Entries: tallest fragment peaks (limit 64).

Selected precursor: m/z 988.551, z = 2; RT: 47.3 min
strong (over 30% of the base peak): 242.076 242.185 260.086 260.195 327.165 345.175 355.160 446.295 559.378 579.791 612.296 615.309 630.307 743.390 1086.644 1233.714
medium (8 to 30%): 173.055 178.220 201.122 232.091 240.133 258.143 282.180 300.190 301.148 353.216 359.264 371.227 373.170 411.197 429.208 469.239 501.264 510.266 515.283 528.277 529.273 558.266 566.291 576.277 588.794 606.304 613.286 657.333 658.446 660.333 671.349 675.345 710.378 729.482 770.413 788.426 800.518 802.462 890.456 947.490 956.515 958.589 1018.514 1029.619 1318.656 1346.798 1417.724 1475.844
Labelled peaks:
260.195  y2 +IK
359.264  y3 +V
446.295  y4 +S
559.378  y5 +I
658.446  y6 +V
729.482  y7 +A
800.518  y8 +A
958.589  y10 +GT
1029.619  y11 +A
1086.644  y12 +G
1233.714  y13 +F
1346.798  y14 +I
1475.844  y15 +E
173.055  b2 +N[Deamidated]G
260.086  b3 +S
373.170  b4 +L
501.264  b5 +K
630.307  b6 +E
743.390  b7 +I
890.456  b8 +F
1018.514  b10 +GA
588.794  b12²⁺ +GT
1318.656  b14 +AA
1417.724  b15 +V
242.185  y2-H2O
242.076  b3-H2O
355.160  b4-H2O
612.296  b6-H2O
613.286  b6-NH3
579.791  b12-H2O²⁺
615.309  b13-H2O²⁺
232.091  a3
345.175  a4
201.122  internal-SL
240.133  internal-KE-H2O
258.143  internal-KE
282.180  internal-VIS-H2O
300.190  internal-VIS
301.148  internal-AGTA
353.216  internal-LKE-H2O
371.227  internal-LKE
Best hit: N[Deamidated]GSLKEIFGAGTAAVISVIK (confidence 98%)
Modifications: deamidation on N1
Formula: C89H150N22O28
Monoisotopic mass: 1975.0990 Da
Explained intensity: 78%
Backbone bonds with an ion: 16 of 19
Protein: Branched-chain-amino-acid aminotransferase (Fjoh_4770, A5FAK5)
Organism: Flavobacterium johnsoniae
Precursor neutral mass: 1975.087 Da

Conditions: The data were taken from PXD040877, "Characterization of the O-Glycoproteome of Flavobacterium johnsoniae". The sample comes from Flavobacterium johnsoniae UW101. The sample: strain: UW101; material: soluble fraction; extract: SDS-PAGE gel bands, trypsin digest. Digestion was done with trypsin. What were the spectra measured on? Orbitrap Fusion Lumos.